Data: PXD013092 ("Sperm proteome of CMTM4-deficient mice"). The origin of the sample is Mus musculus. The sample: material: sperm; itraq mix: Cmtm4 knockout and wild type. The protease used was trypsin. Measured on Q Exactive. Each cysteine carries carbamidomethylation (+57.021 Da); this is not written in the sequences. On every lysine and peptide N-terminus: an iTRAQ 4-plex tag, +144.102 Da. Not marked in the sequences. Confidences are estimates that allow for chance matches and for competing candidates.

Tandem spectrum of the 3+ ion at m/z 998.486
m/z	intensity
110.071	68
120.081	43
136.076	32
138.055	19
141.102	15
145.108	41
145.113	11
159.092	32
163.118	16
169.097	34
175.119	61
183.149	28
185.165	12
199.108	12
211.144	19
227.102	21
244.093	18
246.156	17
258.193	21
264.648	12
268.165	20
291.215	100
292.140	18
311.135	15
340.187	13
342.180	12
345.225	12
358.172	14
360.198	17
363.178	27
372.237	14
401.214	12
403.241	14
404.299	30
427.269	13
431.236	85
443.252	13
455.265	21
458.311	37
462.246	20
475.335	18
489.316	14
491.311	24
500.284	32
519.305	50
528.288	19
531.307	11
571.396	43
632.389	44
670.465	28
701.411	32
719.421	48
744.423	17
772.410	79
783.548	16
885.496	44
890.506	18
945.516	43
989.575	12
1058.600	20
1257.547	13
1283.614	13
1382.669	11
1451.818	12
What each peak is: 175.119: y1, 258.193: b1, 372.237: b2, 519.305: b3, 632.389: b4, 719.421: b5, 945.516: b7, 1058.600: b8, 1257.547: y12-CH4SO, 701.411: b5-H2O, 491.311: a3, 268.165: internal PAV, 340.187: internal PEL, 110.071: Imm-H, 120.081: Imm-F, 145.108: tag ion
Suggested sequence: LNFLSPELPAVAEFSTNETM(+15.99)GHSADR
Confidence: 90%
Modified residues: oxidation on M20
Formula: C127[13C]3H201N34[15N]O44S
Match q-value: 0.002
Protein match: Trifunctional enzyme subunit beta, mitochondrial (Hadhb, Q99JY0)
Observed mass: 2992.436 Da
Order not shown by the fragments: P6-E7, P9-D25